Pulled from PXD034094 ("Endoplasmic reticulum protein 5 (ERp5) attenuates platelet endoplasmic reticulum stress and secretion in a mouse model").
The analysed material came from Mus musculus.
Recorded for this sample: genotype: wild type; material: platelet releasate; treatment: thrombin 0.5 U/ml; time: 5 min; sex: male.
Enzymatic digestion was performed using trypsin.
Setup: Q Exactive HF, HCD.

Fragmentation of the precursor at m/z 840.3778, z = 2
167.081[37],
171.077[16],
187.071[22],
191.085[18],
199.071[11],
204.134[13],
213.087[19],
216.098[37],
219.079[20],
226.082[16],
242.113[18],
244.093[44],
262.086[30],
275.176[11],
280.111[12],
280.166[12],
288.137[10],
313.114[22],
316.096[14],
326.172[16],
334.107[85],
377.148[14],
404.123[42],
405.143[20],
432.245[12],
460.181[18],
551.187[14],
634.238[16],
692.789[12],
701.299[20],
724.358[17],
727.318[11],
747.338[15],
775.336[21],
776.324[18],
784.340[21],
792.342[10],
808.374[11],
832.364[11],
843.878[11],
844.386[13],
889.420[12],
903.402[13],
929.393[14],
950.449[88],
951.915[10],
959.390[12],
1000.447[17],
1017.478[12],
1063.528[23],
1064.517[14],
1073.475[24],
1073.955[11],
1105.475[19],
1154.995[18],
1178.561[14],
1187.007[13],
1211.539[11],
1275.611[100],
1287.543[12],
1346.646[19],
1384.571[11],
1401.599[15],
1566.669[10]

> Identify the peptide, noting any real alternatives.
#1 GEM(ox)APDLPEYEDLGK - 99%

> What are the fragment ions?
{"b2": 187.071, "y2": 204.134, "b3-H2O": 316.096, "internal PDL": 326.172, "b3": 334.107, "a4": 377.148, "b4": 405.143, "y4": 432.245, "internal PEYED": 634.238, "y6": 724.358, "y13++": 747.338, "precursor-CH4SO++": 808.374, "y8": 950.449, "y9": 1063.528, "y10": 1178.561, "y11": 1275.611, "y12": 1346.646}

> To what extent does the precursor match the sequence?
Against the calculated m/z of 840.3771, the error is +0.9 ppm.

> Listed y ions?
y2, y4, y6, y8, y9, y10, y11, y12 and y13.

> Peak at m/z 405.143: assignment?
The peak at m/z 405.143 comes from b4, that is, the first 4 residues (GEMA), charge 1+.

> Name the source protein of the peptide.
Protein CTLA-2-alpha (Ctla2a, P12399), residues 111 to 125 (other genes whose proteins hold it: 2).